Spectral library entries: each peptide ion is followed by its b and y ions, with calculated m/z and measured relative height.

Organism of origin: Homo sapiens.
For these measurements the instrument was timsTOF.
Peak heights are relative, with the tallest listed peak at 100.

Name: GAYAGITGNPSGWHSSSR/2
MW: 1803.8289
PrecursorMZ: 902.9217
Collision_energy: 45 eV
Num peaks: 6
420.188 60 b5
436.215 88 y4
573.274 72 y5
816.375 52 y7
903.407 100 y8
1000.460 90 y9

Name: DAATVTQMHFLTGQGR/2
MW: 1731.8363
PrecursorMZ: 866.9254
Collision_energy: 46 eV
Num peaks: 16
359.156 48 b4
360.199 30 y3
417.220 100 y4
458.225 32 b5
518.268 30 y5
631.352 62 y6
687.331 57 b7
778.421 79 y7
818.371 12 b8
915.480 40 y8
955.430 34 b9
1046.520 28 y9
1174.579 12 y10
1215.583 5 b11
1275.626 25 y11
1374.695 5 y12

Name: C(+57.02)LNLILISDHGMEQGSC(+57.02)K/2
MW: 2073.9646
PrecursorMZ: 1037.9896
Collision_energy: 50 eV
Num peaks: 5
307.143 53 y2
501.249 40 b4
614.333 100 b5
727.417 56 b6
1042.560 51 b9

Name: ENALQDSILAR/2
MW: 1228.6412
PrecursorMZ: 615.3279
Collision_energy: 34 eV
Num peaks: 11
244.093 65 b2
315.130 65 b3
359.240 37 y3
428.214 45 b4
472.324 29 y4
559.356 76 y5
674.383 100 y6
802.442 43 y7
871.416 27 b8
915.526 35 y8
986.563 40 y9

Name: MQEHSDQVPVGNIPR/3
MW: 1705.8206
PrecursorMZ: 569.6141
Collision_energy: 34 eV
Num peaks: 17
364.637 65 b6^2+
376.724 19 y7^2+
389.149 41 b3
428.666 24 b7^2+
478.201 24 b8^2+
499.299 33 y4
526.208 36 b4
556.320 80 y5
613.240 22 b5
655.389 32 y6
659.847 40 y12^2+
728.267 40 b6
752.441 100 y7
851.510 4 y8
856.325 46 b7
955.394 14 b8
979.568 28 y9

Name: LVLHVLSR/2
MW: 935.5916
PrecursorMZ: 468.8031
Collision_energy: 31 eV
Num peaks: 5
262.151 29 y2
375.235 24 y3
474.303 100 y4
611.362 27 y5
724.446 34 y6

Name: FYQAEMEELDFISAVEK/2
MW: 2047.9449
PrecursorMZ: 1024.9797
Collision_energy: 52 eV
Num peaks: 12
311.139 56 b2
439.198 90 b3
510.235 70 b4
533.293 72 y5
639.277 100 b5
646.377 41 y6
770.318 43 b6
793.445 75 y7
908.472 56 y8
1021.556 69 y9
1150.599 47 y10
1279.642 53 y11